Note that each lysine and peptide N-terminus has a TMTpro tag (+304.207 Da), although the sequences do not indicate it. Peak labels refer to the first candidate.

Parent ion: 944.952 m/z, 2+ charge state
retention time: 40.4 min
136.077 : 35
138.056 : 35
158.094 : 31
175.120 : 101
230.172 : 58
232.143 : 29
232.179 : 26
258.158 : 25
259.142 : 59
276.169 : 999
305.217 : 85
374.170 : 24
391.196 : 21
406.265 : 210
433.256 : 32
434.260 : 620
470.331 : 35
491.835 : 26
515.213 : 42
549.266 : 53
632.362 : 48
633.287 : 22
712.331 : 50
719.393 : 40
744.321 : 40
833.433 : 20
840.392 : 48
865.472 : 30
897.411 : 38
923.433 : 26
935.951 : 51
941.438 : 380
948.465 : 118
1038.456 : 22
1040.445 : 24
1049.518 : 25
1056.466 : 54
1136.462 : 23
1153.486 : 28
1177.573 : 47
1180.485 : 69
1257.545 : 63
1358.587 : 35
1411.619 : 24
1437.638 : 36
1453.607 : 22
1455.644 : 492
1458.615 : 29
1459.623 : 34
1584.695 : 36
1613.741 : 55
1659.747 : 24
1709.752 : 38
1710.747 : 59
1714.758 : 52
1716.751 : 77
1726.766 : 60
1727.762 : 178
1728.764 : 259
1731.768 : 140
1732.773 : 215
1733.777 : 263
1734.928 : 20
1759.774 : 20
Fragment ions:
175.120: y1 +R
276.169: y2 +T
391.196: y3 +D
549.266: y5 +SA
712.331: y6 +Y
840.392: y7 +Q
941.438: y8 +T
1056.466: y9 +D
1257.545: y11 +SN
1358.587: y12 +T
1455.644: y13 +P
434.260: b1 +E
632.362: b3 +PT
719.393: b4 +S
833.433: b5 +N
948.465: b6 +D
1049.518: b7 +T
1177.573: b8 +Q
1613.741: b12
158.094: y1-NH3
258.158: y2-H2O
259.142: y2-NH3
374.170: y3-NH3
923.433: y8-H2O
1038.456: y9-H2O
1153.486: y10-NH3
1437.638: y13-H2O
406.265: a1
935.951: precursor-H2O(2+)
515.213: internal-PTSND
136.077: Y immonium
305.217: tag ion
Call: EPTSNDTQYSADTR - 99%
Mods: only the fixed ones
Formula: C71[13C]7H122N20[15N]2O32
Calculated monoisotopic mass: 1887.8771 Da
Intensity explained: 66%
Backbone bonds with an ion: 12 of 13
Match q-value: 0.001
From protein: Phosphatidylinositol 4-phosphate 5-kinase type-1 alpha (Pip5k1a, P70182)
Precursor neutral mass: 1887.889 Da

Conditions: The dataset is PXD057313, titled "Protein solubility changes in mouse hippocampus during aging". Origin (species): Mus musculus. Enzyme used for proteolysis: trypsin. These are HCD spectra acquired on Orbitrap Exploris 480.